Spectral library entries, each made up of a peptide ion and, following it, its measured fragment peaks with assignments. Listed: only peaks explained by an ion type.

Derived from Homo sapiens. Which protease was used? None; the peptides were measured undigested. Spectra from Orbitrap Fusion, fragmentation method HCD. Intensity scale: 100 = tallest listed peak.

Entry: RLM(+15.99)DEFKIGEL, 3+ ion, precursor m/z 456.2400
102.055 | 28% E immonium
112.087 | 5% R-NH3 immonium
120.081 | 33% F immonium
132.102 | 65% y1
171.113 | 6% internal-IG
187.071 | 7% internal-GE
209.118 | 15% b3++
242.198 | 13% a2
243.134 | 13% y2-H2O
245.077 | 14% internal-DE
270.193 | 28% b2
276.171 | 11% internal-FK
300.156 | 12% y3-H2O
322.148 | 6% b5-H2O++
331.153 | 16% b5++
353.230 | 6% b3-CH4SO
353.711 | 6% y6++
389.255 | 8% internal-FKI
417.228 | 31% b3
428.251 | 19% internal-KIGE
431.250 | 6% y4
468.257 | 52% b4-CH4SO
516.271 | 9% b8-H2O++
525.276 | 7% b8++
532.255 | 68% b4
541.335 | 6% y5-H2O
553.788 | 11% b9++
559.346 | 27% y5
597.300 | 17% b5-CH4SO
609.303 | 28% b10-H2O++
618.309 | 100% b10++
661.297 | 48% b5
688.403 | 10% y6-H2O
706.413 | 68% y6
744.368 | 13% b6-CH4SO
780.370 | 7% a6
790.354 | 5% b6-H2O
808.366 | 50% b6
872.462 | 6% b7-CH4SO
936.460 | 6% b7
Confidence in the match: 0.99

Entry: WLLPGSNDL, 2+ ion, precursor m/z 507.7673
86.096 | 100% L/I immonium
87.055 | 10% N immonium
88.039 | 5% D immonium
132.102 | 41% y1
155.081 | 10% internal-PG
159.092 | 23% W immonium
202.082 | 4% internal-SN
230.077 | 5% internal-ND
242.113 | 6% internal-PGS
247.129 | 10% y2
272.176 | 49% a2
300.171 | 70% b2
356.157 | 8% internal-PGSN
361.172 | 4% y3
413.255 | 44% b3
471.183 | 36% internal-PGSND
584.268 | 9% y6-H2O
585.252 | 17% y6-NH3
602.278 | 89% y6
654.361 | 4% b6
715.362 | 4% y7
768.403 | 4% b7
883.430 | 22% b8
Confidence in the match: 0.99

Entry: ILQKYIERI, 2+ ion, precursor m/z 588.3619
84.044 | 19% E-H2O immonium
84.081 | 69% K-NH3 immonium
86.096 | 100% L/I immonium
101.071 | 23% Q immonium
112.087 | 8% R-NH3 immonium
136.076 | 26% Y immonium
199.181 | 48% a2
227.176 | 12% b2
288.203 | 14% y2
417.247 | 22% y3
466.271 | 25% y7-H2O++
466.765 | 21% y7-NH3++
475.278 | 19% y7++
530.330 | 29% y4
531.820 | 49% y8++
693.393 | 96% y5
821.489 | 70% y6
931.537 | 14% y7-H2O
932.527 | 19% y7-NH3
949.547 | 78% y7
Confidence in the match: 0.99

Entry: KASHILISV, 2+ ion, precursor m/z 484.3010
84.081 | 30% K-NH3 immonium
86.096 | 100% L/I immonium
110.071 | 22% H immonium
118.086 | 23% y1
173.128 | 15% internal-IS-CO
187.108 | 6% y2-H2O
199.181 | 8% internal-IL-CO
201.123 | 13% internal-IS
205.118 | 56% y2
223.156 | 5% internal-HI-CO
225.098 | 12% internal-SH
227.175 | 4% internal-IL
251.151 | 6% internal-HI
269.161 | 7% b5++
296.136 | 7% internal-ASH
318.202 | 5% y3
325.703 | 16% b6++
338.182 | 10% internal-SHI
382.245 | 15% b7++
407.205 | 6% b4-NH3
409.220 | 6% internal-ASHI
416.756 | 3% b8-H2O++
424.231 | 29% b4
425.761 | 18% b8++
451.267 | 5% internal-SHIL
475.297 | 5% p-H2O++
475.792 | 5% p-NH3++
509.320 | 11% a5
519.304 | 5% b5-H2O
520.290 | 5% b5-NH3
537.315 | 28% b5
622.403 | 10% a6
633.373 | 3% b6-NH3
650.399 | 39% b6
735.487 | 6% a7
763.482 | 38% b7
850.515 | 7% b8
Confidence in the match: 0.99

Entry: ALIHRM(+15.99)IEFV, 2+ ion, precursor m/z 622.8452
86.096 | 100% L/I immonium
110.071 | 45% H immonium
118.086 | 16% y1
120.080 | 96% F immonium
157.133 | 73% a2
185.128 | 47% b2
251.150 | 12% internal-IH
265.155 | 32% y2
369.708 | 18% b6++
426.250 | 18% b7++
435.271 | 17% b4
474.244 | 14% y7++
490.772 | 92% b8++
530.785 | 19% y8++
554.284 | 11% internal-IHRM(+15.99)
564.307 | 58% b9++
590.846 | 33% p-CH4SO++
613.845 | 10% p-H2O++
674.410 | 10% b6-CH4SO
738.407 | 14% b6
746.420 | 24% y6-CH4SO
810.418 | 14% y6
851.491 | 21% b7
883.480 | 59% y7-CH4SO
916.537 | 29% b8-CH4SO
947.478 | 36% y7
980.534 | 39% b8
996.562 | 40% y8-CH4SO
1060.561 | 16% y8
Confidence in the match: 0.99